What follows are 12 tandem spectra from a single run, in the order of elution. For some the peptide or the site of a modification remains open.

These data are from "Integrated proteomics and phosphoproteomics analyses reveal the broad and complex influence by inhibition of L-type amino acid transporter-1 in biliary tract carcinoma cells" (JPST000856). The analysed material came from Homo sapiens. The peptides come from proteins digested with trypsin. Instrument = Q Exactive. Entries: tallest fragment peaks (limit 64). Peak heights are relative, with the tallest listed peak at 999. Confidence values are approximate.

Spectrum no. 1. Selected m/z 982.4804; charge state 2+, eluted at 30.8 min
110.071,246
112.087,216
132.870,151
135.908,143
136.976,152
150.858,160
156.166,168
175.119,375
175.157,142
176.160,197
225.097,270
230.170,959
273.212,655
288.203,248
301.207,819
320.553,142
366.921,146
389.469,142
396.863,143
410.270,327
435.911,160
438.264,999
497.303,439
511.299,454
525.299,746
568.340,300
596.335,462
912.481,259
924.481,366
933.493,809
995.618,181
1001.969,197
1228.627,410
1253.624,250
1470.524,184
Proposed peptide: [TMT6plex]-AHSAPSSGTSSRPGS[Phospho]IR (0.75); [TMT6plex]-AHSAPSSGTSS[Phospho]RPGSIR (0.10)
Annotated peaks (first sequence): 110.071 immonium H, 112.087 immonium R-NH3, 175.119 y1, 225.097 int HS, 230.170 whole tag, 273.212 a1, 288.203 y2, 301.207 b1, 410.270 a2, 438.264 b2, 497.303 a3, 511.299 y5-H3PO4, 525.299 b3, 568.340 a4, 596.335 b4, 924.481 b8, 933.493 precursor-H3PO4++

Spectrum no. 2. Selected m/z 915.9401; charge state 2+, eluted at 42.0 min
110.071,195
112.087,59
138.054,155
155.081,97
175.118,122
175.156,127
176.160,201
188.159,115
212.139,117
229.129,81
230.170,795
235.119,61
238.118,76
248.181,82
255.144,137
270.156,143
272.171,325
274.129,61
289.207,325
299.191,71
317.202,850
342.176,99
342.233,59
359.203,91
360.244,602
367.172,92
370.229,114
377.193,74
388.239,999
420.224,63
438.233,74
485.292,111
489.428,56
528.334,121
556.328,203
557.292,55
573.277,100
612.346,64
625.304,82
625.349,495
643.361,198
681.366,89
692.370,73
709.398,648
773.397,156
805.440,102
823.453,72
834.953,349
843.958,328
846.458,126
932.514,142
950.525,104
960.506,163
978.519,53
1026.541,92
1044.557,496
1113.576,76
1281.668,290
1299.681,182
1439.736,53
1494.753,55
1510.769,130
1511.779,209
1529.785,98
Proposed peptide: [TMT6plex]-SAPASPT[Phospho]HPGLM[Oxidation]SPR (0.95)
Annotated peaks: 110.071 immonium H, 112.087 immonium R-NH3, 155.081 int PG, 175.118 y1, 230.170 whole tag, 235.119 int HP, 255.144 y2-NH3, 272.171 y2, 289.207 a1, 317.202 b1, 342.176 y3-NH3, 359.203 y3, 360.244 a2, 370.229 b2-H2O, 388.239 b2, 485.292 b3, 528.334 a4, 556.328 b4, 612.346 y6-CH4SO, 625.349 b5-H2O, 643.361 b5, 709.398 y7-CH4SO, 773.397 y7, 823.453 b7-H3PO4, 846.458 y8-CH4SO, 960.506 b8-H3PO4

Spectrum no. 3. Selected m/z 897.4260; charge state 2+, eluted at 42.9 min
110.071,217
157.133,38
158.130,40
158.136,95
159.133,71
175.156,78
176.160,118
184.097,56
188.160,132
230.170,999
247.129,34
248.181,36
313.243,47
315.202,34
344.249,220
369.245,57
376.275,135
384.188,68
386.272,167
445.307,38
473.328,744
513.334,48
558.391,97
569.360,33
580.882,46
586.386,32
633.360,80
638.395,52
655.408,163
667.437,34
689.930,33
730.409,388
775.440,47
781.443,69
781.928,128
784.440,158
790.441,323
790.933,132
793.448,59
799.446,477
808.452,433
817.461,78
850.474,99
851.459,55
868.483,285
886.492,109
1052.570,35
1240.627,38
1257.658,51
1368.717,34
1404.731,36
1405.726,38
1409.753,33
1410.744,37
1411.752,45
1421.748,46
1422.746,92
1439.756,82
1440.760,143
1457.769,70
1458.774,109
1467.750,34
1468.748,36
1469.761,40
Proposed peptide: [TMT6plex]-RSLS[Phospho]GSS[Phospho]PC[Carbamidomethyl]PK[TMT6plex] (0.55); [TMT6plex]-RSLSGS[Phospho]S[Phospho]PC[Carbamidomethyl]PK[TMT6plex] (0.25); [TMT6plex]-RSLS[Phospho]GS[Phospho]SPC[Carbamidomethyl]PK[TMT6plex] (0.15)
Annotated peaks (first sequence): 230.170 whole tag, 376.275 y1, 386.272 b1, 445.307 a2, 473.328 y2, 558.391 a3, 569.360 b3-NH3, 586.386 b3, 633.360 y3, 655.408 b4-H3PO4, 730.409 y4

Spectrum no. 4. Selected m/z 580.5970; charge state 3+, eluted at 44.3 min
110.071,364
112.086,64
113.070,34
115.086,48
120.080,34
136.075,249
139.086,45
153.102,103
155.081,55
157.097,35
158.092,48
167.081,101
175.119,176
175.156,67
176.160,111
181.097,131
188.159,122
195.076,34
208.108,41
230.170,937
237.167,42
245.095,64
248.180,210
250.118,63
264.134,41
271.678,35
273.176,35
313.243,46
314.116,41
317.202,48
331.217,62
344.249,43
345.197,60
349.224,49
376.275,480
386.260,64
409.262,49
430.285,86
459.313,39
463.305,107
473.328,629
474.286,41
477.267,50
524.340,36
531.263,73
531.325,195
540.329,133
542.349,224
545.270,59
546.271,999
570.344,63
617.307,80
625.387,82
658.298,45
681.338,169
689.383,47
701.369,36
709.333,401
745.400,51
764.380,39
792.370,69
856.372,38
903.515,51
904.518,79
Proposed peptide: [TMT6plex]-GSGDYM[Oxidation]PM[Oxidation]S[Phospho]PK[TMT6plex] (0.99)
Annotated peaks: 136.075 immonium Y, 230.170 whole tag, 237.167 y2++, 271.678 y3-H3PO4++, 345.197 y4-H3PO4++, 376.275 y1, 473.328 y2, 542.349 y3-H3PO4, 546.271 b4, 681.338 a5, 689.383 y4-H3PO4, 709.333 b5, 792.370 b6-CH4SO, 856.372 b6

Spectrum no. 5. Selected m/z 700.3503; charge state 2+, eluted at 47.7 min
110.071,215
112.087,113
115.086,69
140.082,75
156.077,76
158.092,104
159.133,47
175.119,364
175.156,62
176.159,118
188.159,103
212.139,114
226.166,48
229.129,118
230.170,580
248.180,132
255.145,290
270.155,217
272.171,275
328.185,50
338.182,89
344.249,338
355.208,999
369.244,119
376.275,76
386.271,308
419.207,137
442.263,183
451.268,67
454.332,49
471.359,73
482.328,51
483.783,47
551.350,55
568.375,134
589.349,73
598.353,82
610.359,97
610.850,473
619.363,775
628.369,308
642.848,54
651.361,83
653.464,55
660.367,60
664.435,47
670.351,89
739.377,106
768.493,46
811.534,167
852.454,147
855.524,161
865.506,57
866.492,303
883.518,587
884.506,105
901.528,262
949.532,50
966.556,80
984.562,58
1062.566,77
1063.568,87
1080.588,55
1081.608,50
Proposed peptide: [TMT6plex]-RISLS[Phospho]DM[Oxidation]PR (0.70); [TMT6plex]-RIS[Phospho]LSDM[Oxidation]PR (0.30)
Annotated peaks (first sequence): 112.087 immonium R-NH3, 158.092 y1-NH3, 175.119 y1, 230.170 whole tag, 255.145 y2-NH3, 272.171 y2, 355.208 y3-CH4SO, 386.271 b1, 419.207 y3, 442.263 b6-H3PO4++, 471.359 a2, 482.328 b2-NH3, 568.375 b3-H2O, 651.361 precursor-H3PO4++, 768.493 b5-H3PO4, 883.518 b6-H3PO4

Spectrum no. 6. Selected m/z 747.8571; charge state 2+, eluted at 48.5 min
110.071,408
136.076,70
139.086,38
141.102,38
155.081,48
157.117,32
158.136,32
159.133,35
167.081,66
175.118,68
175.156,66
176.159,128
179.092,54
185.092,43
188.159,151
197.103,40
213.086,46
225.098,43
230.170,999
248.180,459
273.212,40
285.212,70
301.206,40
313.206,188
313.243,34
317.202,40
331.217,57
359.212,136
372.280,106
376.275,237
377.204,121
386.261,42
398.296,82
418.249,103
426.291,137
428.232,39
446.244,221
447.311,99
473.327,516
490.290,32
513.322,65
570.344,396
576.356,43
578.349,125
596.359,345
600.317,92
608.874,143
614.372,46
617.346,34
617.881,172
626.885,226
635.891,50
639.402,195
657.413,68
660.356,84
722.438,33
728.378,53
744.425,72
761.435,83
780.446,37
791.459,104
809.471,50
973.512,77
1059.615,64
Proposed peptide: [TMT6plex]-M[Oxidation]IST[Phospho]PS[Phospho]PK[TMT6plex] (0.50); [TMT6plex]-M[Oxidation]IS[Phospho]TPS[Phospho]PK[TMT6plex] (0.35); [TMT6plex]-M[Oxidation]IS[Phospho]T[Phospho]PSPK[TMT6plex] (0.10)
Annotated peaks (first sequence): 230.170 whole tag, 376.275 y1, 377.204 b1, 426.291 b2-CH4SO, 473.327 y2, 490.290 b2, 513.322 b3-CH4SO, 639.402 y4-H3PO4, 660.356 b4-H3PO4

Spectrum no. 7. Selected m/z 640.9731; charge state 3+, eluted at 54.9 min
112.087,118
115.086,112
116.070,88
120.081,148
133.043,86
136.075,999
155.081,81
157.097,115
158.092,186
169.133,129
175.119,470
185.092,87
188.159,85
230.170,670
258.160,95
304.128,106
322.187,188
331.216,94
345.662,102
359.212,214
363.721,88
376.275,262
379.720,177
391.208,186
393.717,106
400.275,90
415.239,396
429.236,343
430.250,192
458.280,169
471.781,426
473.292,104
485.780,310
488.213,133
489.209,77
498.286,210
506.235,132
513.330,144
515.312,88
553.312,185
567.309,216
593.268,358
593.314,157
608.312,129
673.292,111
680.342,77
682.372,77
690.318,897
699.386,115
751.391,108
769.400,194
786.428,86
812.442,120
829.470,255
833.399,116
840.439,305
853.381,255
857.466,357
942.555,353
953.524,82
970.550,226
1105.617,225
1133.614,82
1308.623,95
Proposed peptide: [TMT6plex]-ERPSSAIYPSDS[Phospho]FR (0.98)
Annotated peaks: 112.087 immonium R-NH3, 120.081 immonium F, 136.075 immonium Y, 157.097 int PS-CO, 158.092 y1-NH3, 175.119 y1, 185.092 int PS, 230.170 whole tag, 258.160 b2++, 322.187 y2, 331.216 a1, 345.662 y6-H3PO4++, 359.212 b1, 391.208 y3-H3PO4, 393.717 b5++, 429.236 b6++, 485.780 b7++, 498.286 b2-NH3, 506.235 y4-H3PO4, 515.312 b2, 567.309 b8++, 593.268 y5-H3PO4, 608.312 precursor-H3PO4+++, 682.372 b4-NH3, 690.318 y6-H3PO4, 769.400 b5-NH3, 786.428 b5, 829.470 a6, 840.439 b6-NH3, 853.381 y7-H3PO4, 857.466 b6, 942.555 a7, 953.524 b7-NH3, 970.550 b7, 1105.617 a8, 1133.614 b8, 1308.623 y12-H3PO4

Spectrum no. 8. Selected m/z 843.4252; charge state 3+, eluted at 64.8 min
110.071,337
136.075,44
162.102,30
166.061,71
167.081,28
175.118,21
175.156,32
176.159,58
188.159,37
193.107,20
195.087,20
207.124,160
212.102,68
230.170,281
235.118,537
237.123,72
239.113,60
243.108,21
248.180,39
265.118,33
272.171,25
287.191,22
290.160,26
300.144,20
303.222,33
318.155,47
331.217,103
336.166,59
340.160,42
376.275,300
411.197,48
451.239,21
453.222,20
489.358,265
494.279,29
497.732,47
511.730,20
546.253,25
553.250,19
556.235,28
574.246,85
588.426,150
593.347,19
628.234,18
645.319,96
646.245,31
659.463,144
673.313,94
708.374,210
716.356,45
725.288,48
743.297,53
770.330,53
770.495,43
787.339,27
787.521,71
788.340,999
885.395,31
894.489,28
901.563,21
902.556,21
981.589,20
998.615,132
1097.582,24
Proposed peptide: [TMT6plex]-TY[Phospho]VDPHTYEDPNQAVLK[TMT6plex] (0.90)
Annotated peaks: 110.071 immonium H, 136.075 immonium Y, 207.124 int PH-CO, 212.102 int PN, 230.170 whole tag, 235.118 int PH, 237.123 int TY-CO, 239.113 int HT, 243.108 int NQ, 265.118 int TY, 303.222 a1, 318.155 int PHT-H2O, 331.217 b1, 336.166 int PHT, 340.160 int PNQ, 376.275 y1, 411.197 int PNQA, 489.358 y2, 511.730 b6++, 546.253 a2, 553.250 b7-H2O++, 556.235 b2-H2O, 574.246 b2, 588.426 y3, 645.319 a3, 659.463 y4, 673.313 b3, 743.297 int PHTYED, 770.330 b4-H2O, 770.495 y5-NH3, 787.521 y5, 788.340 b4, 885.395 b5, 901.563 y6, 981.589 y7-NH3, 998.615 y7

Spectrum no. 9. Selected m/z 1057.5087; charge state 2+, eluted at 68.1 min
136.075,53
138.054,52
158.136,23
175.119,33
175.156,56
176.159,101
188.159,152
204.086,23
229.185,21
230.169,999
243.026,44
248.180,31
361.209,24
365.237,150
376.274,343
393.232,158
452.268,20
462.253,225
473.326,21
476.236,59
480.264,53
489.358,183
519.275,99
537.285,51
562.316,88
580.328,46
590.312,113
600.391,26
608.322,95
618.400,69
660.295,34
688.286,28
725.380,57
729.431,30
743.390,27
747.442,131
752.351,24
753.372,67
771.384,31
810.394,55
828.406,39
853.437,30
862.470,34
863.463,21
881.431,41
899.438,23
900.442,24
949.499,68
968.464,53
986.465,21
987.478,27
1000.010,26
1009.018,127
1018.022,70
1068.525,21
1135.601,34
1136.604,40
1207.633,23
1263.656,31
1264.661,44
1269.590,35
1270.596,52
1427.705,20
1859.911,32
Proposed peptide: [TMT6plex]-YS[Phospho]GAYGASVSDEELK[TMT6plex] (0.80); [TMT6plex]-YSGAYGAS[Phospho]VSDEELK[TMT6plex] (0.20)
Annotated peaks (first sequence): 136.075 immonium Y, 230.169 whole tag, 365.237 a1, 376.274 y1, 393.232 b1, 462.253 b2-H3PO4, 489.358 y2, 519.275 b3-H3PO4, 590.312 b4-H3PO4, 600.391 y3-H2O, 618.400 y3, 660.295 a4, 688.286 b4, 729.431 y4-H2O, 747.442 y4, 753.372 b5-H3PO4, 810.394 b6-H3PO4, 862.470 y5, 881.431 b7-H3PO4, 949.499 y6, 968.464 b8-H3PO4, 1135.601 y8, 1136.604 y8 iso1, 1263.656 y10, 1264.661 y10 iso1, 1269.590 b11-H3PO4, 1270.596 b11-H3PO4 iso1

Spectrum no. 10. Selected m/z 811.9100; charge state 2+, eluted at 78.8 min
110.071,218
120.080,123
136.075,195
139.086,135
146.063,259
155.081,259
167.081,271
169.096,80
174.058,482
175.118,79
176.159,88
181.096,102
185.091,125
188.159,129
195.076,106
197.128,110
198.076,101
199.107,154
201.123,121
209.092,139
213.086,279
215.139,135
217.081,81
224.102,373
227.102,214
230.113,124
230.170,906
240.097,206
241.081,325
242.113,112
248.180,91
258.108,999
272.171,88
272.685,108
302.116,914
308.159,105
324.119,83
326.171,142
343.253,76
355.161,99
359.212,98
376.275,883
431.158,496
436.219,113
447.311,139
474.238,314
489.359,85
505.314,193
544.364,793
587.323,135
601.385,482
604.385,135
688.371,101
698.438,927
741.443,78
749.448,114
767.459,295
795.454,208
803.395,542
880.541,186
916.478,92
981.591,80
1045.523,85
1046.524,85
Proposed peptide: [Acetyl]-MQELTLS[Phospho]PGPAK[TMT6plex] (0.98)
Annotated peaks: 146.063 a1, 155.081 int PG, 169.096 int PA, 174.058 b1, 197.128 int LT-H2O, 215.139 int LT, 230.113 int QE-CO, 230.170 whole tag, 240.097 int QE-H2O, 258.108 int QE, 302.116 b2, 376.275 y1, 431.158 b3, 447.311 y2, 544.364 y3, 601.385 y4, 698.438 y5, 767.459 y6-H3PO4, 803.395 precursor-NH3++, 880.541 y7-H3PO4, 981.591 y8-H3PO4

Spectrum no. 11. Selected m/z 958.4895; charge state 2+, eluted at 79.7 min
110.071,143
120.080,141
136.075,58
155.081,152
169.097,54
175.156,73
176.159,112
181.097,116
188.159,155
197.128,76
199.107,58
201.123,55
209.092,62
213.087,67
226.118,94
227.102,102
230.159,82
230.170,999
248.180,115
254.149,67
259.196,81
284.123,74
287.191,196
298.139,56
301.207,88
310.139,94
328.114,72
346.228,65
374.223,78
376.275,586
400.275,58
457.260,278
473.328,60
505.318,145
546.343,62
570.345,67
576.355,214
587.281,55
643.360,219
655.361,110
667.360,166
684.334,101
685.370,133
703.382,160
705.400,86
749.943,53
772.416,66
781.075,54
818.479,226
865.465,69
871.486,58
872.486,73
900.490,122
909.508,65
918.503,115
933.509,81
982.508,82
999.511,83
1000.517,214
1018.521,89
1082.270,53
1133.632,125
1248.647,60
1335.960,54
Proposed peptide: [TMT6plex]-GST[Phospho]LDLSDLEAEK[TMT6plex] (0.95)
Annotated peaks: 230.170 whole tag, 259.196 a1, 287.191 b1, 346.228 a2, 374.223 b2, 376.275 y1, 457.260 b3-H3PO4, 505.318 y2, 570.345 b4-H3PO4, 576.355 y3, 685.370 b5-H3PO4, 705.400 y4, 818.479 y5, 933.509 y6, 1000.517 b8-H3PO4, 1133.632 y8, 1248.647 y9

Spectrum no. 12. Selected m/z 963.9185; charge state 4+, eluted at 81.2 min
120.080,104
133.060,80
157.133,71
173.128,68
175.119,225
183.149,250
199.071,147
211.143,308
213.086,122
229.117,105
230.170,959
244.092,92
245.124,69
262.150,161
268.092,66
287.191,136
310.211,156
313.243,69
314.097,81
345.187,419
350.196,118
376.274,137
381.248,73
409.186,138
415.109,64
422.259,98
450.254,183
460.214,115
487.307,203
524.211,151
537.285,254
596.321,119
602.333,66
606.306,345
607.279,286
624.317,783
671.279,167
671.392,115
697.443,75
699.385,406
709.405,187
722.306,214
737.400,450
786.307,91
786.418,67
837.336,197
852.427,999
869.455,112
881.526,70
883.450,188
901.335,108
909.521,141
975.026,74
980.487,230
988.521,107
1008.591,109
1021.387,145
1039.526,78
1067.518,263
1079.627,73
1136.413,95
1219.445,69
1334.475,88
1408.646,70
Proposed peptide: [TMT6plex]-GYSSLDQSPDEK[TMT6plex]PLVALDT[Phospho]DS[Phospho]DDDFDM[Oxidation]SR (0.99)
Annotated peaks: 120.080 immonium F, 175.119 y1, 183.149 int PL-CO, 211.143 int PL, 213.086 int PD, 229.117 int LD, 230.170 whole tag, 244.092 int DQ, 245.124 y2-NH3, 262.150 y2, 287.191 b1, 310.211 int PLV, 345.187 y3-CH4SO, 381.248 int PLVA, 409.186 y3, 422.259 a2, 450.254 b2, 460.214 y4-CH4SO, 487.307 int EK[TMT6plex], 524.211 y4, 537.285 b3, 596.321 a4, 602.333 int DEK[TMT6plex], 606.306 b4-H2O, 607.279 y5-CH4SO, 624.317 b4, 671.279 y5, 697.443 int EK[TMT6plex]PL, 699.385 int PDEK[TMT6plex], 709.405 a5, 722.306 y6-CH4SO, 737.400 b5, 786.307 y6, 837.336 y7-CH4SO, 852.427 b6, 883.450 b12++, 901.335 y7, 909.521 int PDEK[TMT6plex]PL, 980.487 b7, 988.521 b14++, 1039.526 a8, 1067.518 b8, 1408.646 b11